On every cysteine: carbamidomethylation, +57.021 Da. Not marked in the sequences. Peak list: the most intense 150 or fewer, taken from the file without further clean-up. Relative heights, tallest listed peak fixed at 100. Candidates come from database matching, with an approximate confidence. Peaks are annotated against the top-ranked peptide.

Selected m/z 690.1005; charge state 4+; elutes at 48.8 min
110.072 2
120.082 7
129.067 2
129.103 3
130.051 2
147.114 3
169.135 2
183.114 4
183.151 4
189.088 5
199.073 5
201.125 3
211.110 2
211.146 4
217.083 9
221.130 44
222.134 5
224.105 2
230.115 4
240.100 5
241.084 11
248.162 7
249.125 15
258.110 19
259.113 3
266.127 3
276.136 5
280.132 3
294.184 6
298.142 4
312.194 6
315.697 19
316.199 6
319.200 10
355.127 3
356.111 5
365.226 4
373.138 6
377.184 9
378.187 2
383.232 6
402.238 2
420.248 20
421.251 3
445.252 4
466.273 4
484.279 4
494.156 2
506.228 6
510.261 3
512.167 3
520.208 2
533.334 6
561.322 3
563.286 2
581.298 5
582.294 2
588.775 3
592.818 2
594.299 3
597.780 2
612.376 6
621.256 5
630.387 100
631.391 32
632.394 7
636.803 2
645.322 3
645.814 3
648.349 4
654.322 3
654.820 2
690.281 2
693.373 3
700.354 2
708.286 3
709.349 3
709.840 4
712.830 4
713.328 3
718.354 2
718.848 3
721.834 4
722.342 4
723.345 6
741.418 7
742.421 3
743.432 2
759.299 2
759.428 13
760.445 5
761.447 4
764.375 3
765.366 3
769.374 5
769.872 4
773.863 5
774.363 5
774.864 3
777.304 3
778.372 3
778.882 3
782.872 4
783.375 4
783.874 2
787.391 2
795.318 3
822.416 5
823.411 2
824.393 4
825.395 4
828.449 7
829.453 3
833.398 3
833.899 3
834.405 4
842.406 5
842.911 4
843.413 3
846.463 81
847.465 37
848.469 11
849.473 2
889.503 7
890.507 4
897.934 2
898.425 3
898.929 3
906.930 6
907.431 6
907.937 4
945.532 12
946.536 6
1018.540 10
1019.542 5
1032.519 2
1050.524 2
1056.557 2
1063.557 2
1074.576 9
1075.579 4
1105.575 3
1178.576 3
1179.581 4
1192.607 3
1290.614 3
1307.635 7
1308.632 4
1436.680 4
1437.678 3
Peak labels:
- 147.114: y1+ +K
- 248.162: y2+ +T
- 319.200: y3+ +A
- 420.248: y4+ +T
- 533.334: y5+ +L
- 630.387: y6+ +P
- 315.697: y6++
- 759.428: y7+ +E
- 846.463: y8+ +S
- 945.532: y9+ +V
- 1074.576: y10+ +E
- 249.125: b2+ +TF
- 377.184: b3+ +Q
- 506.228: b4+ +E
- 621.256: b5+ +D
- 708.286: b6+ +S
- 795.318: b7+ +S
- 721.834: b13++
- 778.372: b14++ +L
- 842.406: b15++ +Q
- 906.930: b16++ +E
- 129.103: y1-H2O+
- 402.238: y4-H2O+
- 612.376: y6-H2O+
- 741.418: y7-H2O+
- 828.449: y8-H2O+
- 1056.557: y10-H2O+
- 592.818: y11-H2O++
- 693.373: y13-NH3++
- 777.304: b7-H2O+
- 712.830: b13-H2O++
- 769.374: b14-H2O++
- 833.398: b15-H2O++
- 898.425: b16-NH3++
- 221.130: a2+
- 183.114: internal-SL-H2O
- 183.151: internal-PL-CO
- 189.088: internal-SE-CO
- 199.073: internal-SE-H2O
- 201.125: internal-SL
- 211.146: internal-PL
- 217.083: internal-SE
- 230.115: internal-QE-CO
- 240.100: internal-QE-H2O
- 258.110: internal-QE
- 266.127: internal-HQ
- 276.136: internal-FQ
- 294.184: internal-PLT-H2O
- 312.194: internal-PLT
- 355.127: internal-QED-H2O
- 373.138: internal-QED
- 383.232: internal-SPVV
- 484.279: internal-PLTAT
- 520.208: internal-FQED
- 561.322: internal-PVVHQ
- 648.349: internal-PVVHQS
- 110.072: imm(H)
- 120.082: imm(F)
- 222.134: a2+ iso1
- 259.113: internal-QE iso1
- 316.199: y6++ iso1
- 378.187: b3+ iso1
- 421.251: y4+ iso1
- 631.391: y6+ iso1
- 632.394: y6+ iso2
- 713.328: b13-H2O++ iso1
- 722.342: b13++ iso1
- 742.421: y7-H2O+ iso1
- 769.872: b14-H2O++ iso1
- 829.453: y8-H2O+ iso1
- 833.899: b15-H2O++ iso1
- 834.405: b15-H2O++ iso2
- 842.911: b15++ iso1
- 843.413: b15++ iso2
- 847.465: y8+ iso1
- 848.469: y8+ iso2
- 849.473: y8+ iso3
- 898.929: b16-NH3++ iso1
- 907.431: b16++ iso1
- 907.937: b16++ iso2
- 946.536: y9+ iso1
- 1075.579: y10+ iso1
Sequences that fit:
* TFQEDSSPVVHQSLQEVSEPLTATK - near certain, 99%
PTMs: none; Chemical formula: C119H189N31O44; Precursor error: +8.1 ppm; Intensity explained: 75%; Organism: Homo sapiens; Precursor neutral mass: 2756.373 Da

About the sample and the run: The material is from Homo sapiens. The sample was digested using trypsin. Fragmentation = HCD.